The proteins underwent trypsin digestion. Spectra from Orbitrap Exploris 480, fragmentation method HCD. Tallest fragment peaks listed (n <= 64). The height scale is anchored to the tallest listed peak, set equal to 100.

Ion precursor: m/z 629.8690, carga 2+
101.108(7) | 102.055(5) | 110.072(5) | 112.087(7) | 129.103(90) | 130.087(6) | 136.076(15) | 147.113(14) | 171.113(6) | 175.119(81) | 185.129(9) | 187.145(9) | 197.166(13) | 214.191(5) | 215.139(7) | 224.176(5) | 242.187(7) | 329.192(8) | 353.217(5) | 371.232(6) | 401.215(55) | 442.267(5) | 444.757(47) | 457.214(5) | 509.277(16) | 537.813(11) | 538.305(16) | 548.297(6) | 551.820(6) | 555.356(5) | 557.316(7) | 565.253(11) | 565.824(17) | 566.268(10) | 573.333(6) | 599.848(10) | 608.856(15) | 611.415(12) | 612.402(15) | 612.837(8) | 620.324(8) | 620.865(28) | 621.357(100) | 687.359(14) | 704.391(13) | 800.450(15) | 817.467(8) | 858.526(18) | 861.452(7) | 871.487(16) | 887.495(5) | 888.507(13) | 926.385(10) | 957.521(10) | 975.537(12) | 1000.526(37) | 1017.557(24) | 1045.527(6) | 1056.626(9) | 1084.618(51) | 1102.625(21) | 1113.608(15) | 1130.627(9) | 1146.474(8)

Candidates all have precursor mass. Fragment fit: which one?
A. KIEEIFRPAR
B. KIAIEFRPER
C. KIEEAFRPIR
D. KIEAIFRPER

Option D. Match counts for b and y ions: 10 for A, 12 for B, 10 for C and 17 for D.

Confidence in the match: confident
Marked peaks: a1+ 101.108 | immonium E 102.055 | immonium R-NH3 112.087 | y1+ 175.119 | internal AI 185.129 | a2+ 214.191 | b2-H2O+ 224.176 | b2+ 242.187 | b3-H2O+ 353.217 | b3+ 371.232 | y3+ 401.215 | b4+ 442.267 | y7++ 444.757 | y8++ 509.277 | b5+ 555.356 | y4+ 557.316 | y9++ 565.824 | prec-H2O++ 620.865 | prec-NH3++ 621.357 | y5-NH3+ 687.359 | y5+ 704.391 | y6-NH3+ 800.450 | y6+ 817.467 | b7+ 858.526 | y7-NH3+ 871.487 | y7+ 888.507 | y8-NH3+ 1000.526 | y8+ 1017.557 | a9+ 1056.626 | b9+ 1084.618 | y9-NH3+ 1113.608 | y9+ 1130.627